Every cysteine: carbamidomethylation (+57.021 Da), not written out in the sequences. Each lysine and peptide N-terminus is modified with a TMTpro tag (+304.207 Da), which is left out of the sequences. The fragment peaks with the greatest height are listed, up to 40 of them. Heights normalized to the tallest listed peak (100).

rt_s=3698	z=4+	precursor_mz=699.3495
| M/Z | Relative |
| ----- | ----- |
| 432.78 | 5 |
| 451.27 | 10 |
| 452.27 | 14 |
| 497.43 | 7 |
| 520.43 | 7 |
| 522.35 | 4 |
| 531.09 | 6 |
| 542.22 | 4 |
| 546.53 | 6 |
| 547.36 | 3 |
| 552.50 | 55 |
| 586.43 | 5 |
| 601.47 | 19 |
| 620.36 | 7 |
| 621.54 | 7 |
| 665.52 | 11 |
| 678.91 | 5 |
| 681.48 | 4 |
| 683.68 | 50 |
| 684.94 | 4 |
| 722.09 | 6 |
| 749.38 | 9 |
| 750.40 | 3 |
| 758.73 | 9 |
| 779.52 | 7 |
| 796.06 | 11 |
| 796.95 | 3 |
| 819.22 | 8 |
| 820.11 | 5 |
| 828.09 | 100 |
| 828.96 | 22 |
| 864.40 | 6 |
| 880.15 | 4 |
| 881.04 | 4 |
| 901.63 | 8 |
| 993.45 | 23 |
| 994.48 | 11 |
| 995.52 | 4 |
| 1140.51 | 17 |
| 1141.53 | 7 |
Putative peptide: FPAEDEFPDLSAHNNHM[Oxidation]AK
Reliability: 99%
Modifications: oxidation on M17 | Elemental formula: C111[13C]14H186N28[15N]4O38S | Calculated monoisotopic mass: 2793.3678 Da | Share of listed intensity explained: 68% | Bonds covered: 12 of 18 | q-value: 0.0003 | From protein: Creatine kinase B-type (CKB, P12277) | Taxon: Homo sapiens | Observed mass: 2793.369 Da
Annotated peaks:
828.09: y12++
552.50: y12+++
993.45: b6
601.47: y13+++
1140.51: b7
452.27: b1
994.48: b6 iso1
665.52: y9++
451.27: y1
749.38: b4
758.73: b17+++
819.22: y12-H2O++ or y12-NH3++
901.63: y13++
1141.53: b7 iso1
620.36: b3
779.52: y11++
864.40: b5
722.09: y10++
586.43: y7++
522.35: y2
750.40: b4 iso1

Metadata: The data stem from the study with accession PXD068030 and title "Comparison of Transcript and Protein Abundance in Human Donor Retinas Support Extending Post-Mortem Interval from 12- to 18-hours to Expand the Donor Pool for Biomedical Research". Origin (species): Homo sapiens. The sample: material: retina (macular punch inferior to fovea); mixed in multiplex: post-mortem interval 12 h and 18 h, 7 donors; fraction: high pH fraction 26% acetonitrile. Protease: trypsin. MS2 spectra: CID, acquired on Orbitrap Eclipse. Expect fragment mass errors of up to 0.5 m/z.